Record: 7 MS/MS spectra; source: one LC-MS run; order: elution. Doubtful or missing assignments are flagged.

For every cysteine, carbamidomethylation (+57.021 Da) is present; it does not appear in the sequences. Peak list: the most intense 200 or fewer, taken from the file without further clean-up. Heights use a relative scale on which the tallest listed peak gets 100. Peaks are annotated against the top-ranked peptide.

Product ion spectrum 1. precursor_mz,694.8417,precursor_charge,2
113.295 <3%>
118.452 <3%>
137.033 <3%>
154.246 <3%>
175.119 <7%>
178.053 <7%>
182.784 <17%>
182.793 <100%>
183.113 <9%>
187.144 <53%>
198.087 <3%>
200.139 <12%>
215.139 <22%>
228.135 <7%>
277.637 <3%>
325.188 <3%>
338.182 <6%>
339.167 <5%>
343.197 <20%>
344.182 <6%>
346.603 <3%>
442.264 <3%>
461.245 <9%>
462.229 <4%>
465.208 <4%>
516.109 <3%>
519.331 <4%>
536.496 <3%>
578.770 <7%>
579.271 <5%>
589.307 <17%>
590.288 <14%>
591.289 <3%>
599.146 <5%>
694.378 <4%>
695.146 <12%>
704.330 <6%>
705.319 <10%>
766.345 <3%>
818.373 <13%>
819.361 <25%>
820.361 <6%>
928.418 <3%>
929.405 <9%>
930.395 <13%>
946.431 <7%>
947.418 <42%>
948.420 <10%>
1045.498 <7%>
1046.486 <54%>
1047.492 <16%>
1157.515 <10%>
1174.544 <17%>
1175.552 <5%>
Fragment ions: 175.119 y1 | 461.245 y4 | 589.307 y5 | 704.330 y6 | 819.361 y7 | 947.418 y8 | 1046.486 y9 | 1174.544 y10 | 215.139 b2 | 343.197 b3 | 442.264 b4 | 929.405 y8-H2O | 930.395 y8-NH3 | 465.208 y8-H2O++ | 1157.515 y10-NH3 | 578.770 y10-H2O++ | 325.188 b3-H2O | 187.144 a2 | 200.139 internal QV-CO | 228.135 internal QV | 579.271 y10-H2O++ iso1 | 820.361 y7 iso1 | 948.420 y8 iso1 | 1047.492 y9 iso1 | 1175.552 y10 iso1
Hits:
- TLQVQN(+0.98)DQASQR 30%
- TLQVQNDQ(+0.98)ASQR 30%
- TLQVQ(+0.98)NDQASQR 20%
- TLQVQNDQASQ(+0.98)R 15%
The peaks do not settle the modification site.
Neutral mass: 1387.669 Da

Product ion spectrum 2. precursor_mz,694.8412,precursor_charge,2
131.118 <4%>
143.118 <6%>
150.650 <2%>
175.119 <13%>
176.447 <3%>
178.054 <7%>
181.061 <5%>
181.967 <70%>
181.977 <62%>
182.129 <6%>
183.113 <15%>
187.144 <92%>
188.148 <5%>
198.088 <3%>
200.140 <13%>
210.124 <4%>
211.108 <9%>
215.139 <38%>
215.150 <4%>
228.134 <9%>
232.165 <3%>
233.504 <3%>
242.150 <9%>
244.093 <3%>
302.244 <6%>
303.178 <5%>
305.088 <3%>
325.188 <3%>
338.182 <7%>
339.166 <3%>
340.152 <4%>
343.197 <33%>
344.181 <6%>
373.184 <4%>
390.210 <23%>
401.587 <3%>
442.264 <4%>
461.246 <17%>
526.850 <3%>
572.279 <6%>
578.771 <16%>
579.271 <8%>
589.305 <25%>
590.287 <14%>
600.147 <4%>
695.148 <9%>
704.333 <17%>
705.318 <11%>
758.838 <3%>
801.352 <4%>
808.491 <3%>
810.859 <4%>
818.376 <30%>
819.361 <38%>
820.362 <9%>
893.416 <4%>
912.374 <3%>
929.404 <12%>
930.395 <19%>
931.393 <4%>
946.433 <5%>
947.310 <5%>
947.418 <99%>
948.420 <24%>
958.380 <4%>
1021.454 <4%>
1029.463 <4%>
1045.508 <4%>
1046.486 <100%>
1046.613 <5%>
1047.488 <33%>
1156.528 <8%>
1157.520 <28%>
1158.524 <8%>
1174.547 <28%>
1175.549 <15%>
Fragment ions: 175.119 y1 | 303.178 y2 | 390.210 y3 | 461.246 y4 | 589.305 y5 | 704.333 y6 | 819.361 y7 | 947.418 y8 | 1046.486 y9 | 1174.547 y10 | 215.139 b2 | 343.197 b3 | 442.264 b4 | 373.184 y3-NH3 | 572.279 y5-NH3 | 801.352 y7-H2O | 929.404 y8-H2O | 930.395 y8-NH3 | 1029.463 y9-NH3 | 1156.528 y10-H2O | 1157.520 y10-NH3 | 578.771 y10-H2O++ | 325.188 b3-H2O | 187.144 a2 | 200.140 internal QV-CO | 228.134 internal QV | 242.150 internal LQ | 244.093 internal QN(+0.98) | 188.148 a2 iso1 | 579.271 y10-H2O++ iso1 | 820.362 y7 iso1 | 931.393 y8-NH3 iso1 | 948.420 y8 iso1 | 1047.488 y9 iso1 | 1158.524 y10-NH3 iso1 | 1175.549 y10 iso1
Hits:
- TLQVQN(+0.98)DQASQR 65%
- TLQVQ(+0.98)NDQASQR 25%
- TLQVQNDQ(+0.98)ASQR 5%
The peaks do not settle the modification site.
Neutral mass: 1387.668 Da

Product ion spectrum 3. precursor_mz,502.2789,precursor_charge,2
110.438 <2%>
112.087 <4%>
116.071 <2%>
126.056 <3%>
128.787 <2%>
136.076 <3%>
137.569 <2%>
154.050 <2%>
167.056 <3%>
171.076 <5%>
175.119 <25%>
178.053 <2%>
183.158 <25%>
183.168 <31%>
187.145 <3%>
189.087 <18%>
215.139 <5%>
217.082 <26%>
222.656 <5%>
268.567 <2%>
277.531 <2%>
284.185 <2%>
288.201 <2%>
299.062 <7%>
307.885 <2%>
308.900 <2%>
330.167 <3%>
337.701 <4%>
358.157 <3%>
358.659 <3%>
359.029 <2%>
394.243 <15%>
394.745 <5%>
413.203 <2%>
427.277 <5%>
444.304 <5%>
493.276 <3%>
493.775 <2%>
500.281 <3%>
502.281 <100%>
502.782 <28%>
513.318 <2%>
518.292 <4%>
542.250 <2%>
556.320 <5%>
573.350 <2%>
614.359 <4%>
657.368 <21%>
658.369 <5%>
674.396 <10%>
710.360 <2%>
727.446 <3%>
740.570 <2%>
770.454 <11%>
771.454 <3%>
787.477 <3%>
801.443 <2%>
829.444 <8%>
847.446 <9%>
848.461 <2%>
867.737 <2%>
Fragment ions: 175.119 y1 | 444.304 y3 | 573.350 y4 | 674.396 y5 | 337.701 y5++ | 787.477 y6 | 394.243 y6++ | 217.082 b2 | 330.167 b3 | 829.444 b7 | 427.277 y3-NH3 | 556.320 y4-NH3 | 657.368 y5-NH3 | 770.454 y6-NH3 | 413.203 b4-H2O | 542.250 b5-H2O | 189.087 a2 | 801.443 a7 | 493.276 parent-H2O++ | 502.281 parent++ | 187.145 internal IT-CO | 215.139 internal IT | 500.281 internal TELR | 112.087 imm R-NH3 | 394.745 y6++ iso1 | 493.775 parent-H2O++ iso1 | 502.782 parent++ iso1 | 658.369 y5-NH3 iso1 | 771.454 y6-NH3 iso1
Hits:
- SEITELRR 85%
- none of these 15%
Modifications: none
Precursor mass error: -2.5 ppm
Bonds covered: 5 of 7
Neutral mass: 1002.543 Da

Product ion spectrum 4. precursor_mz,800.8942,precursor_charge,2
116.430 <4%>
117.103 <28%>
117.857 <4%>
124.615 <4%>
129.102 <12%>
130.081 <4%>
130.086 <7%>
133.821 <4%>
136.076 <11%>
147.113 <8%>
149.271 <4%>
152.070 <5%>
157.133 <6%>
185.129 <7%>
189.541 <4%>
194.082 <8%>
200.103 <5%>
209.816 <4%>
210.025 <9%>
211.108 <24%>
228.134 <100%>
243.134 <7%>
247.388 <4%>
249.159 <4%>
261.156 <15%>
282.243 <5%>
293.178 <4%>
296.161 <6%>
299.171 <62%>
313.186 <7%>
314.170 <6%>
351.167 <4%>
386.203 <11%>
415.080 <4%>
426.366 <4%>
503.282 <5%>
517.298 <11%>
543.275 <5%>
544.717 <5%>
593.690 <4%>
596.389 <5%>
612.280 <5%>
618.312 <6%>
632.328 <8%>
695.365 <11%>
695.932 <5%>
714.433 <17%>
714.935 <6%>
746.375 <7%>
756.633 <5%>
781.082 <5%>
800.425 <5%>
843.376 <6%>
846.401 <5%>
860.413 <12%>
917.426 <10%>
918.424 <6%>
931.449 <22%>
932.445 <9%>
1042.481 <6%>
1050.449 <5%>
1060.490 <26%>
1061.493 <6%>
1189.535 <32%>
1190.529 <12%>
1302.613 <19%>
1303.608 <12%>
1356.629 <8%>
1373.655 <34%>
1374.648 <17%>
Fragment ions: 147.113 y1 | 261.156 y2 | 517.298 y4 | 632.328 y5 | 746.375 y6 | 860.413 y7 | 931.449 y8 | 1060.490 y9 | 1189.535 y10 | 1302.613 y11 | 1373.655 y12 | 228.134 b2 | 299.171 b3 | 129.102 y1-H2O | 130.086 y1-NH3 | 386.203 y3-H2O | 1042.481 y9-H2O | 1356.629 y12-NH3 | 211.108 b2-NH3 | 157.133 internal AL-CO | 185.129 internal AL | 200.103 internal QA | 243.134 internal LE | 296.161 internal ALE-H2O | 313.186 internal QAL | 314.170 internal ALE | 932.445 y8 iso1 | 1061.493 y9 iso1 | 1190.529 y10 iso1 | 1303.608 y11 iso1 | 1374.648 y12 iso1
Hits:
- VQALEEANNDLE(+14.02)NK 85%
- none of these 15%
Modifications: methylation on E12
Precursor mass error: -0.1 ppm
Bonds covered: 11 of 13
Neutral mass: 1599.774 Da

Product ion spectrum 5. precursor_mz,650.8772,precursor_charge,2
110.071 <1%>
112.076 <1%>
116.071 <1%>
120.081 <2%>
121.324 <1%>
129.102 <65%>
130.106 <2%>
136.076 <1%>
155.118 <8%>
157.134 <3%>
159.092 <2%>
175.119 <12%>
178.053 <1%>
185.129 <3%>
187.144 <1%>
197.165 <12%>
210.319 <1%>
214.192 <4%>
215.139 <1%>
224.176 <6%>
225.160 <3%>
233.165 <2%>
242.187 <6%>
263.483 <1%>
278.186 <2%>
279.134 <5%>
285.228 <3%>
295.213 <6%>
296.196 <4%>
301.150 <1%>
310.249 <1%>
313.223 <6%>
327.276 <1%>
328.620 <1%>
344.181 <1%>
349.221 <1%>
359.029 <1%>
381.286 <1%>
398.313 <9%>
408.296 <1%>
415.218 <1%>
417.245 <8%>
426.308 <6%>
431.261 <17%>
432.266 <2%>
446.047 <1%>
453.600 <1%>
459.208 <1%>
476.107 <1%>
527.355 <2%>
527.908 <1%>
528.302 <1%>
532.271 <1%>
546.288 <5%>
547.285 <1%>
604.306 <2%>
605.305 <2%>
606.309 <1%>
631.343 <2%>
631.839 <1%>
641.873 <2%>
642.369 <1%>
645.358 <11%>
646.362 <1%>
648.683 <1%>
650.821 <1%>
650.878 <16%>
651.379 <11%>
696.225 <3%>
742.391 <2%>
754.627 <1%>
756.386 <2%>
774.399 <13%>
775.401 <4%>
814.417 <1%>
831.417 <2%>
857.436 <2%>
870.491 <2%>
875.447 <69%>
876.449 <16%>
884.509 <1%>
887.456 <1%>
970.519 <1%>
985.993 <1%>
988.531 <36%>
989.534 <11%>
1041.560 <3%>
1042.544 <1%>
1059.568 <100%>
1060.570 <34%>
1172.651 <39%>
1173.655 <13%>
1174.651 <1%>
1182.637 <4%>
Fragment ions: 175.119 y1 | 431.261 y3 | 546.288 y4 | 645.358 y5 | 774.399 y6 | 875.447 y7 | 988.531 y8 | 1059.568 y9 | 1172.651 y10 | 242.187 b2 | 313.223 b3 | 426.308 b4 | 527.355 b5 | 870.491 b8 | 301.150 y2-NH3 | 756.386 y6-H2O | 857.436 y7-H2O | 970.519 y8-H2O | 1041.560 y9-H2O | 1042.544 y9-NH3 | 224.176 b2-H2O | 225.160 b2-NH3 | 295.213 b3-H2O | 296.196 b3-NH3 | 408.296 b4-H2O | 214.192 a2 | 285.228 a3 | 398.313 a4 | 641.873 parent-H2O++ | 650.878 parent++ | 157.134 internal LA-CO | 185.129 internal LA | 187.144 internal IT-CO | 215.139 internal IT | 344.181 internal ITE | 415.218 internal AITE | 432.266 y3 iso1 | 642.369 parent-H2O++ iso1 | 646.362 y5 iso1 | 651.379 parent++ iso1 | 775.401 y6 iso1 | 876.449 y7 iso1 | 989.534 y8 iso1 | 1060.570 y9 iso1 | 1173.655 y10 iso1 | 1174.651 y10 iso2
Hits:
- KLAITEVDLE(+14.02)R 85%
- none of these 15%
Modifications: methylation on E10
Precursor mass error: +0.0 ppm
Bonds covered: 9 of 10
Neutral mass: 1299.740 Da

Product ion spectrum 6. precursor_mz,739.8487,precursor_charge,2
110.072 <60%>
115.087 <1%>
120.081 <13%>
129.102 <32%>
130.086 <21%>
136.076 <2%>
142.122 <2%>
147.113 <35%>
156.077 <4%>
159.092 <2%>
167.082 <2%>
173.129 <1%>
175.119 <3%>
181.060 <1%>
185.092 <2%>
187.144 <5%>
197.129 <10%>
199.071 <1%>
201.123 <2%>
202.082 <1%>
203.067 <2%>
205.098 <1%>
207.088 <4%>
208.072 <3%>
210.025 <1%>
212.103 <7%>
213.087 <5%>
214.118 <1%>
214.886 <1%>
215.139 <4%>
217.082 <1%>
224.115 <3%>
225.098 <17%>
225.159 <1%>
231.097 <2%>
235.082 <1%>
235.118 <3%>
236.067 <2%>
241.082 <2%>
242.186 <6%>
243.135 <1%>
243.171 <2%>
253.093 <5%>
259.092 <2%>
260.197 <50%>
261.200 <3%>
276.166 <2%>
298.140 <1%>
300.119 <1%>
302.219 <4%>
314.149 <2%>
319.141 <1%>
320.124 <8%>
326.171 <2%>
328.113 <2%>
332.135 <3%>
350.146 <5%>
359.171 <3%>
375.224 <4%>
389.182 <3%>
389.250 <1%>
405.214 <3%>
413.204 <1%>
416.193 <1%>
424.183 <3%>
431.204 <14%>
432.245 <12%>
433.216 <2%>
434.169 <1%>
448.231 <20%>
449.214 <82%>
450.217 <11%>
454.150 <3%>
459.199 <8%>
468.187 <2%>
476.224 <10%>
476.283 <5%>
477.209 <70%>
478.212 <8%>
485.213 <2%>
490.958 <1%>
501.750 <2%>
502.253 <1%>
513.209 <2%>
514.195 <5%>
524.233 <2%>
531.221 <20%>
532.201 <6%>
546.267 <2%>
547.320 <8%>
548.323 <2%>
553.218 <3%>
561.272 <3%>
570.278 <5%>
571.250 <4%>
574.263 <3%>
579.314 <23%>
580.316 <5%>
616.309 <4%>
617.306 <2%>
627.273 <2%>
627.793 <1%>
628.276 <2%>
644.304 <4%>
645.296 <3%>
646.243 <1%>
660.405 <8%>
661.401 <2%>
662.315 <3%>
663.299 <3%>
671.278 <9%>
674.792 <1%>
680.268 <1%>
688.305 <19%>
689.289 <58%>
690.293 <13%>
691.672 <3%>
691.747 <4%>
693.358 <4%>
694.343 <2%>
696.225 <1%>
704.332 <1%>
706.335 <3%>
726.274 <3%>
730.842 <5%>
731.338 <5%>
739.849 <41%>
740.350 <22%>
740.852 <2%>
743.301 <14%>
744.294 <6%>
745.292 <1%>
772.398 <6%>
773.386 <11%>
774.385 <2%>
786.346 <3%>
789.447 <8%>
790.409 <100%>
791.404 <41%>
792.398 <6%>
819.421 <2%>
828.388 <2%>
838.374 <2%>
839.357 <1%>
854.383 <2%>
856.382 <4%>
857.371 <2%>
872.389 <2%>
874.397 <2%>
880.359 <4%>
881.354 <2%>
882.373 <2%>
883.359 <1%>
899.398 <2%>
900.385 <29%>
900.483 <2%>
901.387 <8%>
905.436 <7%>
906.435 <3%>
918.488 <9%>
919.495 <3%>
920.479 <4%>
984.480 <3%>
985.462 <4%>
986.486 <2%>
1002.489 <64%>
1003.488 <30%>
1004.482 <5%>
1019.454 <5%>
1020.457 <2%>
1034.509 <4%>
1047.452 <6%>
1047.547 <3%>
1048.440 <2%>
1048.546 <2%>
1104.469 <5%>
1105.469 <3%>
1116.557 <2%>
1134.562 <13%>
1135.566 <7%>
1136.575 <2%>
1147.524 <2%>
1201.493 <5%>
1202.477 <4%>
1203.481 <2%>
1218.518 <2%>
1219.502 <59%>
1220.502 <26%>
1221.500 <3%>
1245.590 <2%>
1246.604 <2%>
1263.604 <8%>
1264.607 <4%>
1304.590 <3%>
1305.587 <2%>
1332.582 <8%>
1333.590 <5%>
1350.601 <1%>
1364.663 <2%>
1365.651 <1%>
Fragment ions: 147.113 y1 | 260.197 y2 | 375.224 y3 | 432.245 y4 | 579.314 y5 | 900.385 b7 | 1047.452 b8 | 524.233 b8++ | 1104.469 b9 | 1219.502 b10 | 1332.582 b11 | 129.102 y1-H2O | 130.086 y1-NH3 | 242.186 y2-H2O | 243.171 y2-NH3 | 882.373 b7-H2O | 883.359 b7-NH3 | 1201.493 b10-H2O | 1202.477 b10-NH3 | 872.389 a7 | 1019.454 a8 | 1304.590 a11 | 730.842 parent-H2O++ | 731.338 parent-NH3++ | 739.849 parent++ | 320.124 internal FGD | 110.072 imm H | 120.081 imm F | 136.076 imm Y | 261.200 y2 iso1 | 580.316 y5 iso1 | 740.350 parent++ iso1 | 740.852 parent++ iso2 | 901.387 b7 iso1 | 1020.457 a8 iso1 | 1105.469 b9 iso1 | 1203.481 b10-NH3 iso1 | 1220.502 b10 iso1 | 1221.500 b10 iso2 | 1305.587 a11 iso1 | 1333.590 b11 iso1
Hits:
- NYENEIHFGDIK 60%
- none of these 40%
Neutral mass: 1477.683 Da

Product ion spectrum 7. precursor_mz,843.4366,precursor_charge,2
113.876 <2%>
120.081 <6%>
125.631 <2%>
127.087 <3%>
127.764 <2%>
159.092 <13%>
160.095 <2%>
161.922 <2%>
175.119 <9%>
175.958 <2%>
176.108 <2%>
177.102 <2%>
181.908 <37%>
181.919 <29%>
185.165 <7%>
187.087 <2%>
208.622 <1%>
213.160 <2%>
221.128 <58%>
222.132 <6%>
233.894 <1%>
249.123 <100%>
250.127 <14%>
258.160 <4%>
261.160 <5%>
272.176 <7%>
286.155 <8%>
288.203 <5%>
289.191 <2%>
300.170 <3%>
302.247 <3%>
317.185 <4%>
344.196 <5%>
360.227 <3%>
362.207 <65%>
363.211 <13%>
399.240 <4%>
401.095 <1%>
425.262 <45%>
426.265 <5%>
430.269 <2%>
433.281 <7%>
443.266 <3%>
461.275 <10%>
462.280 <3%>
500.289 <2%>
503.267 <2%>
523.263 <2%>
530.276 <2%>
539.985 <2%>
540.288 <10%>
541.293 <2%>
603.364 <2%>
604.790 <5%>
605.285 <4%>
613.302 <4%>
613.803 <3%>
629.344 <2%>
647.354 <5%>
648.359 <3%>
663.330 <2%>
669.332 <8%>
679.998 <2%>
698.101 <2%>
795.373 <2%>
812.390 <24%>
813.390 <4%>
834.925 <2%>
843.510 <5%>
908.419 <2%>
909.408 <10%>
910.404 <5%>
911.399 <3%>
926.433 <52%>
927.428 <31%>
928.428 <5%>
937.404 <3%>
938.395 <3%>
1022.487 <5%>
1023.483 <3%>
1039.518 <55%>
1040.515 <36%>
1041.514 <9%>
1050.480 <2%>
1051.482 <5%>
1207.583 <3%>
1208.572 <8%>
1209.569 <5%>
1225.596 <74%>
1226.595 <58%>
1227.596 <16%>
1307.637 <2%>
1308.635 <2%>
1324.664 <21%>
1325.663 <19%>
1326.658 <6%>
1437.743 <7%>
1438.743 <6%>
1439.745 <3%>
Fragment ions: 175.119 y1 | 288.203 y2 | 425.262 y3 | 540.288 y4 | 669.332 y5 | 812.390 y6 | 926.433 y7 | 1039.518 y8 | 1225.596 y9 | 613.302 y9++ | 1324.664 y10 | 1437.743 y11 | 249.123 b2 | 362.207 b3 | 461.275 b4 | 647.354 b5 | 523.263 y4-NH3 | 908.419 y7-H2O | 909.408 y7-NH3 | 1022.487 y8-NH3 | 1207.583 y9-H2O | 1208.572 y9-NH3 | 604.790 y9-NH3++ | 1307.637 y10-NH3 | 344.196 b3-H2O | 443.266 b4-H2O | 629.344 b5-H2O | 221.128 a2 | 433.281 a4 | 834.925 parent-NH3++ | 185.165 internal LV-CO | 213.160 internal LV | 258.160 internal VW-CO | 261.160 internal FL | 272.176 internal WI-CO | 286.155 internal VW | 300.170 internal WI | 360.227 internal FLV | 399.240 internal LVW | 120.081 imm F | 159.092 imm W | 160.095 imm W iso1 | 222.132 a2 iso1 | 250.127 b2 iso1 | 363.211 b3 iso1 | 426.265 y3 iso1 | 462.280 b4 iso1 | 541.293 y4 iso1 | 613.803 y9++ iso1 | 648.359 b5 iso1 | 813.390 y6 iso1 | 910.404 y7-NH3 iso1 | 911.399 y7-NH3 iso2 | 927.428 y7 iso1 | 928.428 y7 iso2 | 1023.483 y8-NH3 iso1 | 1040.515 y8 iso1 | 1041.514 y8 iso2 | 1209.569 y9-NH3 iso1 | 1226.595 y9 iso1 | 1227.596 y9 iso2 | 1308.635 y10-NH3 iso1 | 1325.663 y10 iso1 | 1326.658 y10 iso2 | 1438.743 y11 iso1 | 1439.745 y11 iso2
Hits:
- TFLVWINE(+14.02)EDHLR 90%
Modifications: methylation on E8
Precursor mass error: +0.8 ppm
Bonds covered: 11 of 12
Neutral mass: 1684.859 Da

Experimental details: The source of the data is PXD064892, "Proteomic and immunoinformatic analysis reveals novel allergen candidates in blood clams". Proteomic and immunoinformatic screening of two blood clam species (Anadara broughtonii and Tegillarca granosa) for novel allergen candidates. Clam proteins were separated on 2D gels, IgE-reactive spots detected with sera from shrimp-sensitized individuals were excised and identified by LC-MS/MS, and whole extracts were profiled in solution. Digestion was done with trypsin. The mass spectrometer used for acquisition was Orbitrap Exploris 240.